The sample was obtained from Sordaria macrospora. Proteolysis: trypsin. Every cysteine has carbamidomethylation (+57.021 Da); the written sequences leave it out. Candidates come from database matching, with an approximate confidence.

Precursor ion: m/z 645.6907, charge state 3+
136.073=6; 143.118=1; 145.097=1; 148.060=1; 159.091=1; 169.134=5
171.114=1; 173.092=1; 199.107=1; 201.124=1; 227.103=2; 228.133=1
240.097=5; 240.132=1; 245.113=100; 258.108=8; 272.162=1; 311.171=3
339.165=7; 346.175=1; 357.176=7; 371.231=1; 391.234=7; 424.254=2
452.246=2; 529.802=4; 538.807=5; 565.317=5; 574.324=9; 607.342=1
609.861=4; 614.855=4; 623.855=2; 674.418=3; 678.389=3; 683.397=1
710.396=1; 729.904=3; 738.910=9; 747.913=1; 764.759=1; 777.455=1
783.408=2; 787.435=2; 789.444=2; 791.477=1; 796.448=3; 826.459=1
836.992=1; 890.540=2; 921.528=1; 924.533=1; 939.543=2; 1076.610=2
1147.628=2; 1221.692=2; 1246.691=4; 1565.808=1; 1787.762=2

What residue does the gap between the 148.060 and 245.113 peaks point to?
Gap: 97.053 | Match: proline (P) | Residue mass: 97.053

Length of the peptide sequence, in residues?
17 amino acid residues.

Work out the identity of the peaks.
y(1)+	148.06
y(2)+	245.11
b(2)+	258.11
b(3)+	357.18
b(7)+	826.46
b(8)+	939.54
b(9)+	1076.61
b(9)++	538.81
b(10)+	1147.63
b(10)++	574.32
b(11)+	1246.69
b(11)++	623.86
b(13)++	747.91
b(14)++	796.45
y(2)-H2O+	227.10
b(2)-H2O+	240.10
b(3)-H2O+	339.17
b(4)-H2O+	452.25
b(8)-H2O+	921.53
b(9)-H2O++	529.80
b(10)-H2O++	565.32
b(11)-H2O++	614.86
b(13)-H2O++	738.91
b(14)-H2O++	787.44
internal AV-CO	143.12
internal AV	171.11
internal TP	199.11
internal QV	228.13
internal FTP	346.18

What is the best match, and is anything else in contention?
EQVIKDLLHAVFTPVPE [almost certain, 99%]

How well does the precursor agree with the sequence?
Theory gives m/z 645.6910; the error is then -0.5 ppm.

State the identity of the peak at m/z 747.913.
m/z 747.913, ion b(13)++, the first 13 residues (EQVIKDLLHAVFT), charge 2+.